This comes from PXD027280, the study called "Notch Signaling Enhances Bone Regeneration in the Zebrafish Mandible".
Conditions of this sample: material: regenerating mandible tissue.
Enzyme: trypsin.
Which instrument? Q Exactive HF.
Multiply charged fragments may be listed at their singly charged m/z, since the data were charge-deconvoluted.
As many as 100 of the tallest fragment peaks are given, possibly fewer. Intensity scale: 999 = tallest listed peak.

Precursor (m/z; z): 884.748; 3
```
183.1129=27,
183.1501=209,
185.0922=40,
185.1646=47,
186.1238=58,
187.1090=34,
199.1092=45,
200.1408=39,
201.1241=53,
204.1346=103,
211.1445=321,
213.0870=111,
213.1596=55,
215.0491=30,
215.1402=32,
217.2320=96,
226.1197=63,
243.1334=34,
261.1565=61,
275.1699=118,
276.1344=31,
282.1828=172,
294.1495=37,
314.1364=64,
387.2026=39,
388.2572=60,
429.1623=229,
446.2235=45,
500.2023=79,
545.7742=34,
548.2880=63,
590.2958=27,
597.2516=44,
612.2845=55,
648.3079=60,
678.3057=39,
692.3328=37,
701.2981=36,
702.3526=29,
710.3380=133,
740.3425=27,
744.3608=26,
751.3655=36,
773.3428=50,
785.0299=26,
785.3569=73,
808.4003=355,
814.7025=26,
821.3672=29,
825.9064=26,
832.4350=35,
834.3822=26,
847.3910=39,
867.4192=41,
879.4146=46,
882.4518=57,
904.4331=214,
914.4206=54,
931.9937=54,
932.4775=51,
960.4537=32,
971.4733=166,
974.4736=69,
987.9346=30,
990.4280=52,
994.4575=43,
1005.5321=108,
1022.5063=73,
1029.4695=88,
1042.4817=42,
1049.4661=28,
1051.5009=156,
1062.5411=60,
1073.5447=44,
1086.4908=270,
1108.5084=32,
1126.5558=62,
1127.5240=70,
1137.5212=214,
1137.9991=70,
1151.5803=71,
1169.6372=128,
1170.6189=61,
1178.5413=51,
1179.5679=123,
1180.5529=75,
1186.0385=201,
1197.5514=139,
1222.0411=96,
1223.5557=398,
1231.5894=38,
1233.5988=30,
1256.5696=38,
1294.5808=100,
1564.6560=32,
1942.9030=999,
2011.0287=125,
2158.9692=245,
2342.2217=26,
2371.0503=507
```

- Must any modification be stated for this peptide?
  The answer is yes: carbamidomethylation on C20.

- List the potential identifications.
  LPAPDTDPTLSSYAHDYPYC(cam)LAGK, very strong, 99%

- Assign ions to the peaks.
  183.11 = internal LS-H2O, 183.15 = a2+, 185.09 = internal PD-CO, 186.12 = y2-H2O+, 187.11 = y2-NH3+, 199.11 = internal PT, 201.12 = internal LS, 204.13 = y2+, 211.14 = b2+, 213.09 = internal PD, 215.14 = internal TL, 275.17 = y3+, 282.18 = b3+, 314.14 = internal PDT, 388.26 = y4+, 429.16 = internal PDTD, 548.29 = y5+, 597.25 = internal PAPDTD, 612.28 = y10++, 692.33 = b7-H2O+, 710.34 = b7+, 808.40 = y7+, 814.70 = y22+++, 914.42 = y16-H2O++, 971.47 = y8+, 1029.47 = y18++, 1086.49 = y9+, 1137.52 = y20++, 1180.55 = b21-H2O++, 1186.04 = y21++, 1223.56 = y10+, 1294.58 = y11+, 1942.90 = y17+, 2158.97 = y19+, 2371.05 = y21+